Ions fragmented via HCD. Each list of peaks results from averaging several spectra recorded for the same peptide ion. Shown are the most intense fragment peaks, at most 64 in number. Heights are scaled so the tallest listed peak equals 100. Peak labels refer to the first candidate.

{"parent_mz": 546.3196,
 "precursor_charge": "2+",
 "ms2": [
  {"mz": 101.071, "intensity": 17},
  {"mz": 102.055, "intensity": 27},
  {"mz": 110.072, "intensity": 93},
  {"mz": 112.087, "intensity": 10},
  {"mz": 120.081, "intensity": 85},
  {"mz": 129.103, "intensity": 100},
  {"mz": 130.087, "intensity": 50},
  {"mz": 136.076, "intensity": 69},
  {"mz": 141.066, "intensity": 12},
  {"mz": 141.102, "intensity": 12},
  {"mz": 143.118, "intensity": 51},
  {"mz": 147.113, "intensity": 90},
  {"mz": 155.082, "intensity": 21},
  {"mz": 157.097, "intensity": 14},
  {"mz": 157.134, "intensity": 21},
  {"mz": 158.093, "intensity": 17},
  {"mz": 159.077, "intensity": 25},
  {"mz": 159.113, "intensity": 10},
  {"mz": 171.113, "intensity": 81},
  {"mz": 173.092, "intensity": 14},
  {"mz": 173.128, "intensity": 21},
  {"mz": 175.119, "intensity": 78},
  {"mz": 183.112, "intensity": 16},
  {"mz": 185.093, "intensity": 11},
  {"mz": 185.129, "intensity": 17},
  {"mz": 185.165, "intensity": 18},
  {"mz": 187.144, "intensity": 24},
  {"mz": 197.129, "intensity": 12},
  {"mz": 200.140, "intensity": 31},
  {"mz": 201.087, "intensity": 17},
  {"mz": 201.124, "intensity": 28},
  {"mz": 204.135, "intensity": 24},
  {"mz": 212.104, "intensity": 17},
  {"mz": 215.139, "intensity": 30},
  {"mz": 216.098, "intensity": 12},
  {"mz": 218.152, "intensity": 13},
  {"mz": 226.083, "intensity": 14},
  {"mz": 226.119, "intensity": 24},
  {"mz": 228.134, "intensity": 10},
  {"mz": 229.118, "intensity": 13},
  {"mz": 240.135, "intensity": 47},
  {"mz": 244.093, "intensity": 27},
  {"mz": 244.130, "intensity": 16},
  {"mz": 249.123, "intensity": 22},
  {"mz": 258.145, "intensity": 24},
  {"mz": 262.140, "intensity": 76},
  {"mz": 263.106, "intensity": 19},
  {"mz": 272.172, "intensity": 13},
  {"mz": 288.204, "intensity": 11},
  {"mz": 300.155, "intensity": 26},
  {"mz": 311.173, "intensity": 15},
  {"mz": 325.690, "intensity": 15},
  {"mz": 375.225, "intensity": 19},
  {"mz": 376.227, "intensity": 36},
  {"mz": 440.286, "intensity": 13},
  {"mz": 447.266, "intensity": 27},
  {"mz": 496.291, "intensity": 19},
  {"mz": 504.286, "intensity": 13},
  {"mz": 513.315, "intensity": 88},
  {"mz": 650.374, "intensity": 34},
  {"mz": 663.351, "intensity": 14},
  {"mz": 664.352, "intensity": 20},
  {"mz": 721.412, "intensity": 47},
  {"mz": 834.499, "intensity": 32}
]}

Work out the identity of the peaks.
y1 175.119
y2 288.204
y4 513.315
y5 650.374
y5++ 325.690
y6 721.412
y7 834.499
b2 159.077
b3 258.145
y1-NH3 158.093
y4-NH3 496.291
b2-H2O 141.066
b3-H2O 240.135
Imm-Q 101.071
Imm-H 110.072
Imm-R-NH3 112.087

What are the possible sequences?
1. ASVLAHPQLR - 0.99

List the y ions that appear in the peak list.
y1, y2, y4, y5, y6 and y7.

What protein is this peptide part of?
Methionine aminotransferase (ybdL, P77806), residues 216 to 225.

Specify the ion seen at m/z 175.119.
m/z 175.119 is labelled y1, which refers to the last residue (R), charge 1+.

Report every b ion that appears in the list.
b2 and b3.